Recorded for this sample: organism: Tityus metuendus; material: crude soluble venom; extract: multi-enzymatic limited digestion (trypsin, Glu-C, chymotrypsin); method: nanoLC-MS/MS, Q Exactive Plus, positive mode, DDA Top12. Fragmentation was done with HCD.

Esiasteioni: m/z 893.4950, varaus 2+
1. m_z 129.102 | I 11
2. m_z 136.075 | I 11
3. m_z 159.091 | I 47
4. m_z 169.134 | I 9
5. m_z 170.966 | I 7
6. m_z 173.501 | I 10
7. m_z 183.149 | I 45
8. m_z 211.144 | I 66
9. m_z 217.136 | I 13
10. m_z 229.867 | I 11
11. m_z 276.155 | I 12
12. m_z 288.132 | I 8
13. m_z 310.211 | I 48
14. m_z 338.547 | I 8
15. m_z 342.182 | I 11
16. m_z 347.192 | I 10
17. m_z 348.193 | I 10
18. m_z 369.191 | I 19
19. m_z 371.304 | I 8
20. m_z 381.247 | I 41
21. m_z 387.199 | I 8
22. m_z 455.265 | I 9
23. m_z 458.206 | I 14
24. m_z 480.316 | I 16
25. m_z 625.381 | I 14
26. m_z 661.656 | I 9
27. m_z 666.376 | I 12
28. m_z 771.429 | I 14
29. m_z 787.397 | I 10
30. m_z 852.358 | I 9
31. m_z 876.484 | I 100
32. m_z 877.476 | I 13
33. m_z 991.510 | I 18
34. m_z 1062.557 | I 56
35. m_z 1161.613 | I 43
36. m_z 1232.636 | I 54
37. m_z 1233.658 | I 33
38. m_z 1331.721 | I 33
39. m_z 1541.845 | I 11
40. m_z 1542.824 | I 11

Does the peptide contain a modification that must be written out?
No, nothing to report.

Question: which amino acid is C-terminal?
It is glutamate (E).

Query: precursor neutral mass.
1784.975 Da, found by subtracting 1.00728 from the m/z and multiplying the difference by 2.

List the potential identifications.
IMPIVAVADPGYLVAKE 99%

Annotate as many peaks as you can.
136.075: immonium Y | 183.149: internal-PI-CO | 211.144: internal-PI | 217.136: a2 | 276.155: y2 | 310.211: internal-PIV | 342.182: b3 | 347.192: y3 | 381.247: internal-PIVA | 455.265: b4 | 480.316: internal-PIVAV | 625.381: b6 | 666.376: y13++ | 771.429: y15++ | 876.484: y8 | 991.510: y9 | 1062.557: y10 | 1161.613: y11 | 1232.636: y12 | 1331.721: y13 | 1541.845: y15

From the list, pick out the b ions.
b3, b4 and b6.

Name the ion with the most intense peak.
The annotation at m/z 876.484 is y8, which stands for the last 8 residues (PGYLVAKE), charge 1+.

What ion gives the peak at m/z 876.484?
m/z 876.484 is identified as y8, representing the last 8 residues (PGYLVAKE), charge 1+.